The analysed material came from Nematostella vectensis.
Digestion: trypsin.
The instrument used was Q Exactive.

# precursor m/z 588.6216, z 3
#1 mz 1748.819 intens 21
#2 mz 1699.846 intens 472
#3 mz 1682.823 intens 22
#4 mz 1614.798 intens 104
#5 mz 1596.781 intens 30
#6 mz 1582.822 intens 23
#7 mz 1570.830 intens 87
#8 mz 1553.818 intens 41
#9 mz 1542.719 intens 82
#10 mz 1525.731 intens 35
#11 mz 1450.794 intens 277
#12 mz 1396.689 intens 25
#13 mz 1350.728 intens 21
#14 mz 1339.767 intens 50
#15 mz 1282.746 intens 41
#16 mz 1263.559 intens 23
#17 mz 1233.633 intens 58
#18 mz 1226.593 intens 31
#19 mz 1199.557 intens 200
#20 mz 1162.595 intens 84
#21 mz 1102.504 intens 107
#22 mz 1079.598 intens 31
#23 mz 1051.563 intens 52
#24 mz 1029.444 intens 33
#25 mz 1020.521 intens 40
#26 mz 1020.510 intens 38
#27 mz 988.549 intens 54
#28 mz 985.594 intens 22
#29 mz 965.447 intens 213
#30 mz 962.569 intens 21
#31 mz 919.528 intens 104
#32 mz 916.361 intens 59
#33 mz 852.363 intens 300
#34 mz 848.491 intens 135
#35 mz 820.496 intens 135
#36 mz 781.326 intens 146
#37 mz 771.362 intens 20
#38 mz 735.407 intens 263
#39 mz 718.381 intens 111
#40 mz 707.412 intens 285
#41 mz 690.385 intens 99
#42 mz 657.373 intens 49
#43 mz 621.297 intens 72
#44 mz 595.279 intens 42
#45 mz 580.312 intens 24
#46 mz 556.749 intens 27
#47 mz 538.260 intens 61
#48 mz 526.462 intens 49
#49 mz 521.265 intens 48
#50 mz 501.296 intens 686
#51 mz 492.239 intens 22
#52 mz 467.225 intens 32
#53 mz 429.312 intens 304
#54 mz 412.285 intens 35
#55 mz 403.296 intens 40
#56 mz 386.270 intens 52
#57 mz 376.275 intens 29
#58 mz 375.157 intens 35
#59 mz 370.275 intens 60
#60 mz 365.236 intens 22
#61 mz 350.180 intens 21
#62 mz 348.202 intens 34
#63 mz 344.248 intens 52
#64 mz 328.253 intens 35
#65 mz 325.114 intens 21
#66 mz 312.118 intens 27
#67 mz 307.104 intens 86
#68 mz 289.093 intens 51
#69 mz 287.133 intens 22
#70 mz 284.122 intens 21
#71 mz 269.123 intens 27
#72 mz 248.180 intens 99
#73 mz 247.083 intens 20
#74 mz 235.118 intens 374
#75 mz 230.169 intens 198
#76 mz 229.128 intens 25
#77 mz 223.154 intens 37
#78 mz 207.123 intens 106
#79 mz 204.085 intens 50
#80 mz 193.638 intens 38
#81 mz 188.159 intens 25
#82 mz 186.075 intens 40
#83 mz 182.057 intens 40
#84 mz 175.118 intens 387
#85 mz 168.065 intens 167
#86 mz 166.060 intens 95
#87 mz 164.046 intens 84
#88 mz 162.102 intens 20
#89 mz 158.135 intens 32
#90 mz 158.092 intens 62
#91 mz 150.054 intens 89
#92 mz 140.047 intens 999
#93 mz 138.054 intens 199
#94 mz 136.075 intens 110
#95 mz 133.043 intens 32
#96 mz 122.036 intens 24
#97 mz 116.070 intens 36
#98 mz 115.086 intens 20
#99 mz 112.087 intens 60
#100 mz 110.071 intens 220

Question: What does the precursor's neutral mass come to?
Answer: Neutral mass = 3 × (m/z − 1.00728) = 1762.843 Da.

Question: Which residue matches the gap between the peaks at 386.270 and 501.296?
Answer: The gap is 115.026, which matches aspartate (D), residue mass 115.027.

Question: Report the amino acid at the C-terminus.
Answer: R, that is, arginine.

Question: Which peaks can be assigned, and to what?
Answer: 110.071 H immonium; 112.087 R-NH3 immonium; 133.043 C(cam) immonium; 136.075 Y immonium; 158.092 y1-NH3; 175.118 y1; 193.638 b1²⁺; 230.169 tag ion; 287.133 y2-NH3; 348.202 int. PHL; 386.270 b1; 467.225 y3; 501.296 b2; 538.260 y4; 621.297 y5-CH4SO; 707.412 a4; 718.381 b4-NH3; 735.407 b4; 781.326 y6-CH4SO; 820.496 a5; 848.491 b5; 852.363 y7-CH4SO; 916.361 y7; 919.528 b6; 965.447 y8-CH4SO; 1029.444 y8; 1102.504 y9-CH4SO; 1162.595 b8-CH4SO; 1199.557 y10-CH4SO; 1226.593 b8; 1233.633 b9-CH4SO; 1263.559 y10; 1396.689 b10-CH4SO; 1525.731 b11-CH4SO

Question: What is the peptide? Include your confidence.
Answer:
1. [TMT6plex]-RDPHLAC[Carbamidomethyl]M[Oxidation]AYER (0.99)

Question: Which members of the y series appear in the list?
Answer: y1, y3, y4, y7, y8 and y10.

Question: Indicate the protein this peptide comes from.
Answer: Clathrin heavy chain (NEMVEDRAFT_v1g163153, A7RVC0), residues 913 to 924.

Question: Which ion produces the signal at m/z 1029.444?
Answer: The annotation at m/z 1029.444 is y8, which stands for the last 8 residues (LACMAYER), charge 1+.

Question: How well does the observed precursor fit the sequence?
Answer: Since the calculated m/z is 588.6221, the error works out to -0.9 ppm.